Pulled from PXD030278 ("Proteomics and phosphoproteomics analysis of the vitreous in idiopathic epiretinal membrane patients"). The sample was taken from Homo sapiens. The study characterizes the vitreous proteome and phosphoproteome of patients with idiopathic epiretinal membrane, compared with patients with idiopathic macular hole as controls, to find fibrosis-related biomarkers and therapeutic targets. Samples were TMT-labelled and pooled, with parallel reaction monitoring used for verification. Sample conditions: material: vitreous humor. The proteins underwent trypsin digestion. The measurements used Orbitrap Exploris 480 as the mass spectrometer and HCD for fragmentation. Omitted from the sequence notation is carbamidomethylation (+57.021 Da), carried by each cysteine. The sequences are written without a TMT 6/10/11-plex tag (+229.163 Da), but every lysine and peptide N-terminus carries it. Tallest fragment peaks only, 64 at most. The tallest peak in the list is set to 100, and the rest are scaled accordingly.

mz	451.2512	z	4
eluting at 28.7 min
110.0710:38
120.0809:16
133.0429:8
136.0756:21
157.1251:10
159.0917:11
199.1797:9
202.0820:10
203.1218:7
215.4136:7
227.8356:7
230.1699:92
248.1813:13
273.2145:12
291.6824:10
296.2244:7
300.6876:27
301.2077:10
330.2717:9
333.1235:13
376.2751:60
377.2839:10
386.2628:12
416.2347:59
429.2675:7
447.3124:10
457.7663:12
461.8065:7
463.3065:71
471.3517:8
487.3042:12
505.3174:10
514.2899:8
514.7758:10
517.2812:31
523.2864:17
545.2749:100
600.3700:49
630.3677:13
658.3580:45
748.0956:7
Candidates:
1. ADELVMSNLHSK	0.99
Modifications: only the fixed ones; Chemical formula: C72[13C]8H134N18[15N]2O24S; Calculated mass: 1800.9810 Da; From protein: Pro-FMRFamide-related neuropeptide VF (NPVF, Q9HCQ7); Protein positions: 27-38; Protein's organism: Homo sapiens; Measured neutral mass: 1800.976 Da; Residues the ladder does not order: S7-L9
Fragment assignments: {"110.0710": "imm(H)", "202.0820": "internal SN", "230.1699": "whole tag", "273.2145": "a1", "291.6824": "y3-H2O²⁺", "300.6876": "y3²⁺", "301.2077": "b1", "333.1235": "internal MSN", "376.2751": "y1", "416.2347": "b2", "457.7663": "y6²⁺", "463.3065": "y2", "514.7758": "y7-NH3²⁺", "517.2812": "a3", "523.2864": "y7²⁺", "545.2749": "b3", "600.3700": "y3", "630.3677": "a4", "658.3580": "b4"}